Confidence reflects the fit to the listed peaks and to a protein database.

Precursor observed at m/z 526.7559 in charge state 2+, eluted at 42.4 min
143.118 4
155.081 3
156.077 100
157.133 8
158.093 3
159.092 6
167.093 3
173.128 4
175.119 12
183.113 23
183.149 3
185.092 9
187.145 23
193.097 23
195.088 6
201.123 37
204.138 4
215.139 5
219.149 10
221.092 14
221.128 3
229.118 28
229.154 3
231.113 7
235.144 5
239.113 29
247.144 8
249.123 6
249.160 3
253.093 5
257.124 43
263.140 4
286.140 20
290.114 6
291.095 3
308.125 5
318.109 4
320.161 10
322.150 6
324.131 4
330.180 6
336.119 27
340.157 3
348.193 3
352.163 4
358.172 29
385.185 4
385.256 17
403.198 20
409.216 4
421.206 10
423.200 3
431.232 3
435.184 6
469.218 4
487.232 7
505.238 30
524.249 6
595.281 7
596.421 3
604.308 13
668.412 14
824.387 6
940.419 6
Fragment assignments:
156.077,y1 +H
257.124,y2 +T
358.172,y3 +T
505.238,y4 +F
604.308,y5 +V
824.387,y7 +GY
229.118,b2 +LD
286.140,b3 +G
239.113,y2-H2O
340.157,y3-H2O
487.232,y4-H2O
201.123,a2
193.097,internal-GY-CO
219.149,internal-VF-CO
221.092,internal-GY
221.128,internal-FT-CO
231.113,internal-FT-H2O
235.144,internal-YV-CO
247.144,internal-VF
249.123,internal-FT
263.140,internal-YV
320.161,internal-GYV
330.180,internal-VFT-H2O
336.119,internal-DGY
348.193,internal-VFT
435.184,internal-DGYV
Best candidate: LDGYVFTTH
Reliability: 99%
Chemical formula: C49H69N11O15
Theoretical neutral mass: 1051.4975 Da
Precursor error: -0.2 ppm
Explained intensity: 65%
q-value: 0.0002
Protein's organism: Madurella mycetomatis
Observed mass: 1051.497 Da
Specificity: one end was not made by the enzyme

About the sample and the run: The sample derives from Madurella mycetomatis. Conditions of this sample: strain: MM55; material: mycelia; treatment: iron limitation; time: 7 days; medium: iron-deplete yeast nitrogen base with glucose and glutamine, pH 6.5; extract: SDS lysate, FASP tryptic digest. Cleavage enzyme: trypsin. Which instrument and fragmentation? Q Exactive and HCD.